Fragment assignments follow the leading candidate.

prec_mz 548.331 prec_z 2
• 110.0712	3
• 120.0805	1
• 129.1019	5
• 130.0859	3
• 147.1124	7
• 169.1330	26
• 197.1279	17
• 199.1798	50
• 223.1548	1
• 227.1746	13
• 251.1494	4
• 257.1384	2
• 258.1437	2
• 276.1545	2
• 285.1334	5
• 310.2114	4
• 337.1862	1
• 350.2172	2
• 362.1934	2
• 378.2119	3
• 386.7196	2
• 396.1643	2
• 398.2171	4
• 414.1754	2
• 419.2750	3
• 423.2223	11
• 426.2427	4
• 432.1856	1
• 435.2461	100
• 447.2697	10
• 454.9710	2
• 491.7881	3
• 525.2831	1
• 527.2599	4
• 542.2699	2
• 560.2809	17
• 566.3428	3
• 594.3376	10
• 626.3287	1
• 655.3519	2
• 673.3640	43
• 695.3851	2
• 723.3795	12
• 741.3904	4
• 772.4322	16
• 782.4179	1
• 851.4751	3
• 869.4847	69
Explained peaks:
147.1124,y1 +K
276.1545,y2 +E
423.2223,y3 +F
560.2809,y4 +H
673.3640,y5 +L
337.1862,y5^2+
772.4322,y6 +V
386.7196,y6^2+
869.4847,y7 +P
435.2461,y7^2+
491.7881,y8^2+ +L
227.1746,b2 +LL
129.1019,y1-18
130.0859,y1-17
258.1437,y2-18
542.2699,y4-18
655.3519,y5-18
851.4751,y7-18
426.2427,y7-18^2+
199.1798,a2
169.1330,internal PV-28
197.1279,internal PV
223.1548,internal LH-28
251.1494,internal LH
257.1384,internal HF-28
285.1334,internal HF
310.2114,internal LPV
350.2172,internal VLH
396.1643,internal HFE-18
398.2171,internal LHF
414.1754,internal HFE
447.2697,internal PVLH
527.2599,internal LHFE
594.3376,internal PVLHF
723.3795,internal PVLHFE
110.0712,imm H
120.0805,imm F
Matches:
1. LLPVLHFEK (confidence 0.99)
Formula: C54H86N12O12
Theoretical neutral mass: 1094.6488 Da
Share of listed intensity explained: 95%
Bond coverage: 8 of 8
From protein: F-box only protein 5 (FBXO5, Q9UKT4)
Location: 191-199
Taxon: Homo sapiens
Precursor neutral mass: 1094.647 Da
Order not fixed by the main ion series: none

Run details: Sample: Homo sapiens. Fragmentation was carried out by HCD.